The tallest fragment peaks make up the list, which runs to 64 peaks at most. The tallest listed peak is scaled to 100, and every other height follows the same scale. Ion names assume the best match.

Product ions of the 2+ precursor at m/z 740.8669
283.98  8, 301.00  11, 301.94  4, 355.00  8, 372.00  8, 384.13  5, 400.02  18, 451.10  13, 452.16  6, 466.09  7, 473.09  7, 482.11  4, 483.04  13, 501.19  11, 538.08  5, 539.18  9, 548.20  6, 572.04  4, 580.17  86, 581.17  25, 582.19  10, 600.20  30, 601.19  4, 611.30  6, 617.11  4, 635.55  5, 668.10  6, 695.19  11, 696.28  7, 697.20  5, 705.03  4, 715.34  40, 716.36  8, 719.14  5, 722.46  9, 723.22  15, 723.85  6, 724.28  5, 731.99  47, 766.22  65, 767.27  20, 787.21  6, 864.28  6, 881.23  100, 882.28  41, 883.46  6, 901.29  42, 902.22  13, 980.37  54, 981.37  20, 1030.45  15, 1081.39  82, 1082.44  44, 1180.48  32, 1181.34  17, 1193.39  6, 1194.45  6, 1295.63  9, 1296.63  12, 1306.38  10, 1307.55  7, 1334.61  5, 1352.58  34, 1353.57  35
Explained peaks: {"881.23": "y_7", "580.17": "y_4", "1081.39": "y_9", "766.22": "y_6", "980.37": "y_8", "731.99": "prec-H2O++", "1082.44": "y_9 13C", "901.29": "b_9", "882.28": "y_7 13C", "715.34": "b_7", "1353.57": "y_12 13C", "1352.58": "y_12", "1180.48": "y_10", "600.20": "b_6", "581.17": "y_4 13C", "767.27": "y_6 13C", "981.37": "y_8 13C", "400.02": "b_4", "1181.34": "y_10 13C", "1030.45": "b_10", "451.10": "y_3", "902.22": "b_9 13C", "483.04": "b_5-H2O", "301.00": "b_3", "695.19": "y_5", "501.19": "b_5", "1306.38": "b_12", "1295.63": "y_11", "716.36": "b_7 13C", "283.98": "b_3-NH3", "1307.55": "b_12 13C", "473.09": "a_5", "1193.39": "b_11", "864.28": "y_7-NH3", "1194.45": "b_11 13C", "1334.61": "y_12-H2O", "601.19": "b_6 13C"}
First choice: KGDVTVDADEYIR
Estimated probability: 99%
Modified residues: none
Chemical formula: C63H101N17O24
Share of listed intensity explained: 85%
Backbone bonds with an ion: 12 of 12
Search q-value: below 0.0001

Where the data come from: Sample origin: Rhizobium cf. leguminosarum. Sample conditions: material: whole cell lysate; treatment: sulfoquinovose. Cleavage enzyme: trypsin. Fragmentation by CID; spectra measured on LTQ Orbitrap Elite. Low-resolution MS/MS; allow 0.5 m/z on fragment masses.